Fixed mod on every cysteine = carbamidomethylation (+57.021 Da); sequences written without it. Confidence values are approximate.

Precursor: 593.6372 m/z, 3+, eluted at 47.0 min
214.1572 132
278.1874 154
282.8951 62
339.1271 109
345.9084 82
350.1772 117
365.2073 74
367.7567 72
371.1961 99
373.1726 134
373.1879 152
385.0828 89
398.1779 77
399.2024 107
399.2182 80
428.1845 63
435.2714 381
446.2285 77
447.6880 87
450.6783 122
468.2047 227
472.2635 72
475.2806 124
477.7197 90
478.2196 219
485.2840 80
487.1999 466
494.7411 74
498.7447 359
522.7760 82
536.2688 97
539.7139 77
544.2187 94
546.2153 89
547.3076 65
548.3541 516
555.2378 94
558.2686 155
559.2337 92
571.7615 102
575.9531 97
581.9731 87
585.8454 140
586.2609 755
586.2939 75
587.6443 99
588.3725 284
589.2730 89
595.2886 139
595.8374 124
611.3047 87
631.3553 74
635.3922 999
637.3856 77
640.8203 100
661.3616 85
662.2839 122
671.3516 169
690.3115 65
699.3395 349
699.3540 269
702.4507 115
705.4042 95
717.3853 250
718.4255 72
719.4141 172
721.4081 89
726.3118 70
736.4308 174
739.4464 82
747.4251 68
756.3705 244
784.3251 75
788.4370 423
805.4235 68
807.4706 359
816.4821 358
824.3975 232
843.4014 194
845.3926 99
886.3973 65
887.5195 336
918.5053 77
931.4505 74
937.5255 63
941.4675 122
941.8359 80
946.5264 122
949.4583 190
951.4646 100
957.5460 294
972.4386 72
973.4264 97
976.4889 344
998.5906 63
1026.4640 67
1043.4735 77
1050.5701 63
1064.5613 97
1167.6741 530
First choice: AHYDVLGSEATSLLFR 0.99
Mods: none
Formula: C80H123N21O25
Calculated monoisotopic mass: 1777.8999 Da
Precursor error: -5.7 ppm
Cleavages seen: 10 of 15
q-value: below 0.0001
Protein match: NeuB-family N-acetylneuraminate synthase (CCNA_02961, A0A0H3CBW2)
Position in protein: 283-298
Measured neutral mass: 1777.890 Da
Ions assigned: 350.1772 = b6²⁺ | 435.2714 = y3 | 477.7197 = b9-H2O²⁺ | 487.1999 = b4 | 548.3541 = y4 | 558.2686 = a5 | 586.2609 = b5 | 587.6443 = precursor-H2O³⁺ | 635.3922 = y5 | 671.3516 = a6 | 699.3395 = b6 | 718.4255 = y6-H2O | 719.4141 = y6-NH3 | 736.4308 = y6 | 756.3705 = b7 | 807.4706 = y7 | 843.4014 = b8 | 918.5053 = y8-H2O | 972.4386 = b9 | 1043.4735 = b10

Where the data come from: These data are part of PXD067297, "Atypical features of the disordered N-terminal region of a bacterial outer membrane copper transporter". Biological source: Caulobacter vibrioides NA1000. Sample details: strain: NA1000; medium: PYE. Digestion protease: trypsin. Acquisition instrument: timsTOF Pro.